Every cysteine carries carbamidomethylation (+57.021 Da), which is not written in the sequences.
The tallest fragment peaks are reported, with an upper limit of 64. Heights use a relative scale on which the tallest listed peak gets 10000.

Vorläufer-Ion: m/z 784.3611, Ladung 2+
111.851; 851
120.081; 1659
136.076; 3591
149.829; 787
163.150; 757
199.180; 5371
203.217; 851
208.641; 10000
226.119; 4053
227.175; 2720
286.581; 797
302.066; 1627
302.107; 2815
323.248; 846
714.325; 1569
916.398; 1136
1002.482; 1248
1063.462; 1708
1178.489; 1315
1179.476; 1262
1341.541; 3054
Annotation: [(199.180, "a(2)"), (136.076, "Imm-Y"), (1341.541, "y(11)"), (227.175, "b(2)"), (1063.462, "y(9)"), (120.081, "Imm-F"), (714.325, "y(6)"), (1178.489, "y(10)"), (916.398, "y(8)")]
Best candidate: ILYDFSDFSSMSR (0.90)
PTMs: none
Elemental formula: C70H102N16O23S
Precursor error: +3.3 ppm
Intensity explained: 46%
Bonds covered: 5 of 12
Protein match: Carbohydrate kinase PfkB domain-containing protein (BSQ50_11615, A0A3Q8CGL7)
Protein's organism: Liquorilactobacillus nagelii
Observed mass: 1566.708 Da

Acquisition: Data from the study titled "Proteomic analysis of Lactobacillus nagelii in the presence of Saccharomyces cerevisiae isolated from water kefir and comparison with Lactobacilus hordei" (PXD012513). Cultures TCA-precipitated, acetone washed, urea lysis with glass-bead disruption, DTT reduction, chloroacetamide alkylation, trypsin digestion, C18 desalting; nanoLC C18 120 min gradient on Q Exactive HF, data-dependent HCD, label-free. Experimental condition: organism: Liquorilactobacillus hordei; strain: TMW 1.1822; material: whole culture cells; treatment: none (single culture); time: 10 hour; medium: water kefir medium. The peptides come from proteins digested with trypsin. Peptides were fragmented with HCD and the spectra were recorded on Q Exactive HF.